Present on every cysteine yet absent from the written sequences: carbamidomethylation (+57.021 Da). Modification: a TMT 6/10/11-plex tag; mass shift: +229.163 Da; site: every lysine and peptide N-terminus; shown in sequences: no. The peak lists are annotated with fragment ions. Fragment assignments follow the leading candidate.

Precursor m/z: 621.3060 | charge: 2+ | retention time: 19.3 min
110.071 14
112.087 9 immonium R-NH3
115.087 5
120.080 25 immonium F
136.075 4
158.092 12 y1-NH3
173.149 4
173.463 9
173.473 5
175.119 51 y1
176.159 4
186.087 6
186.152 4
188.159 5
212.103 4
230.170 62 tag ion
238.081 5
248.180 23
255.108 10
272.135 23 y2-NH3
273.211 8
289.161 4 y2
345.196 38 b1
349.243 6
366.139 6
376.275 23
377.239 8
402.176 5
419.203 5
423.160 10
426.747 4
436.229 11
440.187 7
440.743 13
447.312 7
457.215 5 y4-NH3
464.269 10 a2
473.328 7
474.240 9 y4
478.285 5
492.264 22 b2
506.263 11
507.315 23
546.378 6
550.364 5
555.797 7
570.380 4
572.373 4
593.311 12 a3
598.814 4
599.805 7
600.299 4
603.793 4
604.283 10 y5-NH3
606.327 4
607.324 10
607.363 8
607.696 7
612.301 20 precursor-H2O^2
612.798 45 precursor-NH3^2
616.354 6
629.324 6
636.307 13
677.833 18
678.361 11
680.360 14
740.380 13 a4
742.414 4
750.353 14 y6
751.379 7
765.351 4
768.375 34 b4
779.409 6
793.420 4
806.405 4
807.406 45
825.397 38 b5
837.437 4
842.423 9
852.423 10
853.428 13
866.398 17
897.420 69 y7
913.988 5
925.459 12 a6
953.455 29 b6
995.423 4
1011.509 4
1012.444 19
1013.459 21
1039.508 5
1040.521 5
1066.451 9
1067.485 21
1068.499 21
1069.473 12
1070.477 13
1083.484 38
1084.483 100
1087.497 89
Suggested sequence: DFEFGQNR (near certain, 99%)
Modified residues: only the fixed ones
Elemental formula: C52[13C]4H81N14[15N]O17
Precursor error: -5.2 ppm
Matched intensity: 39%
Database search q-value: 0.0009
Species: Chaetomium thermophilum
Precursor neutral mass: 1240.597 Da
Residues the ladder does not order: E3-F4

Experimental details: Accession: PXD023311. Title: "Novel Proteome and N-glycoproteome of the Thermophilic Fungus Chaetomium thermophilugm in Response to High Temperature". In terms of species, the sample is from Thermochaetoides thermophila. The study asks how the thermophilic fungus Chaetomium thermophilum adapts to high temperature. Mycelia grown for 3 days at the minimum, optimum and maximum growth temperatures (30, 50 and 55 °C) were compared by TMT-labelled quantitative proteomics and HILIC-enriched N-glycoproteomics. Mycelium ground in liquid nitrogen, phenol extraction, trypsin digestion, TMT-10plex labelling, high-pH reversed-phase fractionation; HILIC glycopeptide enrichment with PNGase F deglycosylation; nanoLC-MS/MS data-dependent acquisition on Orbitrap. Sample conditions: strain: CGMCC 3.17990; material: mycelium; medium: CCM medium; time: 3 days growth; temperature: 30, 50 and 55 °C mixed in one TMT set; fraction: 11. The proteins were cleaved with trypsin. Instrument = Q Exactive Plus; fragmentation = HCD.